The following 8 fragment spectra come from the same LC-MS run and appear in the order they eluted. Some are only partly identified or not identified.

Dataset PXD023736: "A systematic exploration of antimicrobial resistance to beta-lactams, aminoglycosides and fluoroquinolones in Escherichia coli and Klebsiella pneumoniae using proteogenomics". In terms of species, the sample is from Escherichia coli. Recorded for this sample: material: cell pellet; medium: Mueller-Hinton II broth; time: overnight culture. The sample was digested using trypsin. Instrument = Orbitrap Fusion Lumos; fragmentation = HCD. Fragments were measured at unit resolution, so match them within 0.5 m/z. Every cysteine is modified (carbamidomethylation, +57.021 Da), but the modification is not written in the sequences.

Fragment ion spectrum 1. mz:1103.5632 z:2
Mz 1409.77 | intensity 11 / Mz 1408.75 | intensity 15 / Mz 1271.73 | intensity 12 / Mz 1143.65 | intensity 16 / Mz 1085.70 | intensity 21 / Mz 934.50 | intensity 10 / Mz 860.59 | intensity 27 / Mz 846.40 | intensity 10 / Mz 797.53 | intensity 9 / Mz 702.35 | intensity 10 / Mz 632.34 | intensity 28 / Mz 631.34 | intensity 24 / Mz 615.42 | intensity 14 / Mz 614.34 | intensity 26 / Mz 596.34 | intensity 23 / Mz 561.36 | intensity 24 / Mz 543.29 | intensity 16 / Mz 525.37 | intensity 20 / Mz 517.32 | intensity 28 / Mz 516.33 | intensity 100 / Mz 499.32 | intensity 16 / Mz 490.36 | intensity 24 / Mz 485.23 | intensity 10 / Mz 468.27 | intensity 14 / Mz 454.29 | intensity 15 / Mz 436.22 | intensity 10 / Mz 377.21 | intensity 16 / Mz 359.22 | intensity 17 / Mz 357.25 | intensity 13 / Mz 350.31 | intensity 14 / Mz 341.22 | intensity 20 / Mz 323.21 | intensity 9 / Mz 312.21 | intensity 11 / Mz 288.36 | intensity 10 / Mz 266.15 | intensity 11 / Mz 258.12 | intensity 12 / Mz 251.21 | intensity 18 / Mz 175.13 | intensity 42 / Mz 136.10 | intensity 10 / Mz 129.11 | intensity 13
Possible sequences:
- KAAIDNAIHQAQELAN(+0.98)GFHR as its M+1 isotope [80%]
Precursor neutral mass: 2205.112 Da (M+1 peak)
Marked peaks:
  175.13 y1
  312.21 y2
  499.32 b5
  516.33 y4
  517.32 y4 isotope
  596.34 b6-17
  614.34 y5-17
  615.42 y5-17 isotope
  631.34 y5
  702.35 y6
  797.53 b8
  934.50 b9
  1143.65 y10
  1271.73 y11
  1408.75 y12
  1409.77 y12 isotope

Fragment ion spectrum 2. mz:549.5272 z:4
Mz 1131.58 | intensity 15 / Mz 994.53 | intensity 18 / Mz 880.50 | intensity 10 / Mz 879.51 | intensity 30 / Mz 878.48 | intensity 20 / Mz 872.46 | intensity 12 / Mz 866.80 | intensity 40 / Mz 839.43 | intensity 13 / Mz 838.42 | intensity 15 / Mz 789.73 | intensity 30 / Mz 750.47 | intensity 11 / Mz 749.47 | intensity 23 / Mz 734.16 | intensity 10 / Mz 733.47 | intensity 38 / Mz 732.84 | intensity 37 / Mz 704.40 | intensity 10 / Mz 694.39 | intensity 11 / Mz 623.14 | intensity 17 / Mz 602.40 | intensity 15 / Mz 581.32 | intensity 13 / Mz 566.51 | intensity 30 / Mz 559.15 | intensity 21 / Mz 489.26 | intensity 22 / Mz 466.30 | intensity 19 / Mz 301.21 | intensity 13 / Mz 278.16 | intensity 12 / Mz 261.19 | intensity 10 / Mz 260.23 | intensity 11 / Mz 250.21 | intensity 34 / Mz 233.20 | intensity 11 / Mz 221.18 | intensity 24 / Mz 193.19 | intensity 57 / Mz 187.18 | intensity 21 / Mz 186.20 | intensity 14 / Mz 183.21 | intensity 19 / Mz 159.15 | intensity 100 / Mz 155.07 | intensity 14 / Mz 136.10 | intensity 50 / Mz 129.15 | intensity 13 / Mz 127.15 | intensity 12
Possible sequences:
- SVNYGPLGYIHN(+0.98)GKIDYQR [99%]
Modified residues: deamidation on N12
Precursor neutral mass: 2194.080 Da
Marked peaks:
  136.10 Y immonium
  159.15 a2
  187.18 b2
  301.21 b3
  466.30 y3
  489.26 y12^3
  559.15 y14^3
  566.51 y9^2
  581.32 y4
  623.14 y10^2
  694.39 y5
  704.40 y11^2
  732.84 y12^2
  789.73 y13^2
  838.42 y14^2
  866.80 y15^2
  879.51 y7
  880.50 y7 isotope
  994.53 y8
  1131.58 y9

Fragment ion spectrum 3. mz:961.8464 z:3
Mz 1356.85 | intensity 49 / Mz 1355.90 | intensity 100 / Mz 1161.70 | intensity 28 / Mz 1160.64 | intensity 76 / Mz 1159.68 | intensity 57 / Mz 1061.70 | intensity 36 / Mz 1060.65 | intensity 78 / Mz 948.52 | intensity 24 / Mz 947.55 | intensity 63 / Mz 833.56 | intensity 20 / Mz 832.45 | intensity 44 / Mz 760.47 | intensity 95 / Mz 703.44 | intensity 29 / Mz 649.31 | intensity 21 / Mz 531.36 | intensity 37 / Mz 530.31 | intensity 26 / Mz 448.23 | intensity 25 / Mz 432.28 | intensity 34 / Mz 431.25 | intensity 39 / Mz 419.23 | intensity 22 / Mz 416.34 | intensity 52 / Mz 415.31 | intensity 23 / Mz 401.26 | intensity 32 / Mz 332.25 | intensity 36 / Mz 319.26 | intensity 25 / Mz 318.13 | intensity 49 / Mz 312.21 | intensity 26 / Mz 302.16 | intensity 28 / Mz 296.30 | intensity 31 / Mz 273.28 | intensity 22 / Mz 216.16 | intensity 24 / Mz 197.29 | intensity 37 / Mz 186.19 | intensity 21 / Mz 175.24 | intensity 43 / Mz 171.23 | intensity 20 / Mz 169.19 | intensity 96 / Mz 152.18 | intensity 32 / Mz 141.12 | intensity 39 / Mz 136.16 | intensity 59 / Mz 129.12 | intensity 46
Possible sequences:
- (+26.02)-AAYSSGKPAIGVGAGNTPVVIDETADIKR [85%]
Modified residues: an acetaldehyde adduct on the N-terminus
Precursor neutral mass: 2882.517 Da
Marked peaks:
  136.16 Y immonium
  141.12 a2
  152.18 y2^2
  169.19 b2
  175.24 y1
  302.16 y5^2
  332.25 b3
  401.26 b4-18
  416.34 y3
  419.23 b4
  531.36 y4
  703.44 y6
  832.45 y7
  833.56 y7 isotope
  947.55 y8
  948.52 y8 isotope
  1060.65 y9
  1061.70 y9 isotope
  1159.68 y10
  1355.90 y12
  1356.85 y12 isotope

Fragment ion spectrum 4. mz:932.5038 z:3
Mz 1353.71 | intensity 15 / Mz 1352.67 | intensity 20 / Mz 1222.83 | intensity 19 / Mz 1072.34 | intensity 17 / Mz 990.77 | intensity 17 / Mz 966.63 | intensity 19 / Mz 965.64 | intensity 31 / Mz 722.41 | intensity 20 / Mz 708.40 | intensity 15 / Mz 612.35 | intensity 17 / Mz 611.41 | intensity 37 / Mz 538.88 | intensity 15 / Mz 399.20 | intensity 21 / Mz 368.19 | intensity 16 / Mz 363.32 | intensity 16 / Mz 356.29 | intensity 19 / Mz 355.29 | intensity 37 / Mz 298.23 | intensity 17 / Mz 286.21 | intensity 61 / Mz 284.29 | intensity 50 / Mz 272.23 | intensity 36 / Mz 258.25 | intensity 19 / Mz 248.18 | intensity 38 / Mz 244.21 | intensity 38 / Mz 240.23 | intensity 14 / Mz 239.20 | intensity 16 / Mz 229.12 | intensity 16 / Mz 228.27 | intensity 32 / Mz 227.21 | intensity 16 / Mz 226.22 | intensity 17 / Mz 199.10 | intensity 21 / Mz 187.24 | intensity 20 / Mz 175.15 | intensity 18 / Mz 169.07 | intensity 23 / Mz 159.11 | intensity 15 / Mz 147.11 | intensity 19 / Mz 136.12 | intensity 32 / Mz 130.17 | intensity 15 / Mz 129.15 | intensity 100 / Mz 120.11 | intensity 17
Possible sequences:
- VWIFKGEILGGMAAVEQPEKPAAQPK as its M+1 isotope [85%]
Modified residues: none
Precursor neutral mass: 2794.490 Da (M+1 peak)
Marked peaks:
  120.11 F immonium
  129.15 y1-18
  147.11 y1
  159.11 W immonium
  226.22 y2-18
  244.21 y2
  258.25 a2
  286.21 b2
  355.29 y3-17
  399.20 b3
  611.41 y6
  612.35 y6 isotope
  722.41 y7-17
  965.64 y9
  966.63 y9 isotope
  1222.83 y11

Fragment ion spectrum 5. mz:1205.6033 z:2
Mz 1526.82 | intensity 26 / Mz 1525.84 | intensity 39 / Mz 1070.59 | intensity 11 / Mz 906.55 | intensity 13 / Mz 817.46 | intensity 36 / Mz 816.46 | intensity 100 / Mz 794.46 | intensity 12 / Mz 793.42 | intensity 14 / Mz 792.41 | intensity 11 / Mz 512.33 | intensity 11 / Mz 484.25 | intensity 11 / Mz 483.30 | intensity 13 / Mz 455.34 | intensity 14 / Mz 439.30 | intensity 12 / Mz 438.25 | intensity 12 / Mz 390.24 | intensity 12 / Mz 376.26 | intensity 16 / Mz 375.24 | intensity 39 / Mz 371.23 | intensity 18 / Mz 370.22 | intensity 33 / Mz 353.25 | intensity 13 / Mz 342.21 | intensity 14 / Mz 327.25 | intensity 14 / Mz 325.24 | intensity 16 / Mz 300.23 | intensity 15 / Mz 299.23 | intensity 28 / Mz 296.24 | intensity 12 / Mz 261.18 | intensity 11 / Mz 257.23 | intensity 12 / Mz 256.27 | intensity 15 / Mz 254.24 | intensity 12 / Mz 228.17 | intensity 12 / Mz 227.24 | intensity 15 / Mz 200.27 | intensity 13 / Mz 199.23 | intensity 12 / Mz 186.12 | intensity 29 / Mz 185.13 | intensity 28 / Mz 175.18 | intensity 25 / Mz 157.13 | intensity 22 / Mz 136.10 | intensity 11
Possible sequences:
- AIANIAQGLESCLYLGNMDSLR as its M+1 isotope [65%]
- AIANIAQGLESCLYLGN(+0.98)MDSLR [20%]
Precursor neutral mass: 2409.192 Da (M+1 peak)
Marked peaks (best match):
  136.10 Y immonium
  157.13 a2 or y1-18
  175.18 y1
  185.13 b2
  256.27 b3
  342.21 a4
  353.25 b4-17
  370.22 b4
  375.24 y3
  455.34 a5
  483.30 b5
  792.41 y7

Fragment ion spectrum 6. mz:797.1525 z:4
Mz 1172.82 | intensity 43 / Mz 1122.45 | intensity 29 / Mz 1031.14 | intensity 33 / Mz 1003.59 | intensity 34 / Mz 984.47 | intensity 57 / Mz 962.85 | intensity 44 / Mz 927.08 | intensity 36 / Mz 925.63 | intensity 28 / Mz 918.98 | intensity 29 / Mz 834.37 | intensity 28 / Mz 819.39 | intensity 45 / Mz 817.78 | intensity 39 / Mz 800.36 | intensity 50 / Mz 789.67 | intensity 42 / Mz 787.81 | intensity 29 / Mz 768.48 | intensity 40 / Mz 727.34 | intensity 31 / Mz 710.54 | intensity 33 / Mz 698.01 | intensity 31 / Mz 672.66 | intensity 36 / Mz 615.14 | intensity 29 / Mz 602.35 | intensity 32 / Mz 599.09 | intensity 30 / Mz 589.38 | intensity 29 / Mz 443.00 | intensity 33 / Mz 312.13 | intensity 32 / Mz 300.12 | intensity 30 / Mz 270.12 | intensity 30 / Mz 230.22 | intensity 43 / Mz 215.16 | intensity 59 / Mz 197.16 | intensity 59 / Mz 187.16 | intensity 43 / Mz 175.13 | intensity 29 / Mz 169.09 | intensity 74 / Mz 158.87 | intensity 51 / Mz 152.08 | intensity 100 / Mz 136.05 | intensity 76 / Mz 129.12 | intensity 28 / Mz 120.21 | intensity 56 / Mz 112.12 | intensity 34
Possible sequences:
- LTIPVDMATEFMTQVAKLEGYQ(+0.98)EDQAKK [45%]
- LTIPVDMATEFMTQ(+0.98)VAKLEGYQEDQAKK [20%]
- LTIPVDMATEFMTQVAKLEGYQEDQAKK as its M+1 isotope [10%]
- LTIPVDMATEFMTQVAKLEGYQEDQ(+0.98)AKK [5%]
Precursor neutral mass: 3184.581 Da
Marked peaks (best match):
  120.21 F immonium
  129.12 y1-18
  136.05 Y immonium
  187.16 a2
  197.16 b2-18
  215.16 b2
  300.12 a3
  589.38 y5
  918.98 y16^2
  984.47 y17^2
  1122.45 y19^2
  1172.82 y20^2

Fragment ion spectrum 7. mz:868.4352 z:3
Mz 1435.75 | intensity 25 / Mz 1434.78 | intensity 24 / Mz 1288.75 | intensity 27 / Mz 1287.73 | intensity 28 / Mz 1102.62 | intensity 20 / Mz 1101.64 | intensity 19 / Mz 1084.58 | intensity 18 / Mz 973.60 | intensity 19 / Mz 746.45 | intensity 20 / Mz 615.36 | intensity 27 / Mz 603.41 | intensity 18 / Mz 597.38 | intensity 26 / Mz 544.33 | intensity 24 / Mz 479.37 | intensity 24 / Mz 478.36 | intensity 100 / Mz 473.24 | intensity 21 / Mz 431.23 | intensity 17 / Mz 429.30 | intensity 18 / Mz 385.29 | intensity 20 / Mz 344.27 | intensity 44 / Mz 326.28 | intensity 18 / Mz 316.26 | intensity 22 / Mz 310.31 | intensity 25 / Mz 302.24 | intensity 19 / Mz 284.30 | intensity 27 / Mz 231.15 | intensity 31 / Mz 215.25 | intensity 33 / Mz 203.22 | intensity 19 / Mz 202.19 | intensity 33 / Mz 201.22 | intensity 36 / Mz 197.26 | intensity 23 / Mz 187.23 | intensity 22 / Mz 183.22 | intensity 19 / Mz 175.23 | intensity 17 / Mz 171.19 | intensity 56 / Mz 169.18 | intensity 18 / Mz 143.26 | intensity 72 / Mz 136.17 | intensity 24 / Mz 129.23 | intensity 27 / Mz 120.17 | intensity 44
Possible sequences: no peptide assigned
Precursor neutral mass: 2602.284 Da

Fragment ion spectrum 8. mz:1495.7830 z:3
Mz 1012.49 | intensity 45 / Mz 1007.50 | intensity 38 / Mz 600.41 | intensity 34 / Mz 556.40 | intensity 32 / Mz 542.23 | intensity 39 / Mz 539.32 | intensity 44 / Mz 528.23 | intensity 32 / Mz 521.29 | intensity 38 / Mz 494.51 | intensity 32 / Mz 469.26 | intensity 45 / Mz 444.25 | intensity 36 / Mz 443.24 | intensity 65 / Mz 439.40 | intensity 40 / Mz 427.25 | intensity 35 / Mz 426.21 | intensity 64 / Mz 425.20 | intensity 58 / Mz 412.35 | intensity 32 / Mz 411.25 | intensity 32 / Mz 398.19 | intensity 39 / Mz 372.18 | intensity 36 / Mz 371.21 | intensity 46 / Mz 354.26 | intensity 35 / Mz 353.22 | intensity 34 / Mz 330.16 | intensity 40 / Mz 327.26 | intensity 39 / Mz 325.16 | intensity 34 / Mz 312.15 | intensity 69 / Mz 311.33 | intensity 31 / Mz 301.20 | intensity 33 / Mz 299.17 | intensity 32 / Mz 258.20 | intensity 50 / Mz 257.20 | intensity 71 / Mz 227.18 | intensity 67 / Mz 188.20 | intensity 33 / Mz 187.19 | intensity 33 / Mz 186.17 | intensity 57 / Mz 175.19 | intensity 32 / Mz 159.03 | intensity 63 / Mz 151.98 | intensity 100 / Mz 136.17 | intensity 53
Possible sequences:
- SGDIRVLVATDIAARGLDIEELPHVVNYELPNVPEDYVHR as its M+1 isotope [55%]
Precursor neutral mass: 4484.327 Da (M+1 peak)
Marked peaks:
  136.17 Y immonium
  175.19 y1
  312.15 y2
  371.21 b7^2
  411.25 y3
  556.40 y4-18
  1012.49 b10